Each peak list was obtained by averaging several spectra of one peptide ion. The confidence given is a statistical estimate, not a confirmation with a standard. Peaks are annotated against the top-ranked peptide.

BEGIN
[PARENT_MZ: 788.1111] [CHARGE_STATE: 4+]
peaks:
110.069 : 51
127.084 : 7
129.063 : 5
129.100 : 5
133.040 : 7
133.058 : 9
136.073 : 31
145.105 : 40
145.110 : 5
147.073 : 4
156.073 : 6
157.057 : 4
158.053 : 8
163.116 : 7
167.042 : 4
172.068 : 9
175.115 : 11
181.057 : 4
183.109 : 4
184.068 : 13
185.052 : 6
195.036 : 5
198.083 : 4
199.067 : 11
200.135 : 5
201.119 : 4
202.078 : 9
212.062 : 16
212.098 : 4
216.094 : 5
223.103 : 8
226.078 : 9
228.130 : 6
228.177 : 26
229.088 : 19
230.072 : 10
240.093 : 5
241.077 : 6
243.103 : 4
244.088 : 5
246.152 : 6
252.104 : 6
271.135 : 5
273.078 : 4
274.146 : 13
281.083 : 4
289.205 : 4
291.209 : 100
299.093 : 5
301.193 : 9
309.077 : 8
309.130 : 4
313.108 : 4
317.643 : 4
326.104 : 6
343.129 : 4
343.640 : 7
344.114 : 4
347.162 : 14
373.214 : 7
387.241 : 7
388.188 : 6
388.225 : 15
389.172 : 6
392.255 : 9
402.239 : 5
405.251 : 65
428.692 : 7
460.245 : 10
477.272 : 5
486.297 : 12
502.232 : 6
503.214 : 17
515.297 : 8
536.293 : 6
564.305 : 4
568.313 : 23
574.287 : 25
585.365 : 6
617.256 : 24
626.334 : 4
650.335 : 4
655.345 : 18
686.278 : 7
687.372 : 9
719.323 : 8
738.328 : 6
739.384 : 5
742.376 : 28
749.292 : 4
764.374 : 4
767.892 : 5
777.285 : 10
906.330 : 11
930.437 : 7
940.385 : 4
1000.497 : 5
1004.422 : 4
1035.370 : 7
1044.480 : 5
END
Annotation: y1 +K(itraq4) at 291.209 | y2 +N at 405.251 | y3 +Y at 568.313 | y4 +S at 655.345 | y5 +S at 742.376 | y7 +GM at 930.437 | y8 +N at 1044.480 | b1 +(itraq4)-E at 274.146 | b2 +N at 388.188 | b3 +N at 502.232 | y2-H2O at 387.241 | y2-NH3 at 388.225 | y6-NH3 2+ at 428.692 | a1 at 246.152 | int. VNG at 271.135 | int. NNN at 343.129 | int. QNK(itraq4) at 515.297 | Imm-C(cam) at 133.040 | Imm-Y at 136.073 | intact tag at 145.110
Possible peptides:
* (itraq4)-ENNNC(cam)EENSEQNK(itraq4)QVNGMSSYNK(itraq4)	probable
Chemical formula: C117[13C]9H201N38[15N]3O49S2; Share of listed intensity explained: 35%; Bond coverage: 10 of 22

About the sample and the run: The sample is from Plasmodium falciparum. Fragmentation was done with HCD.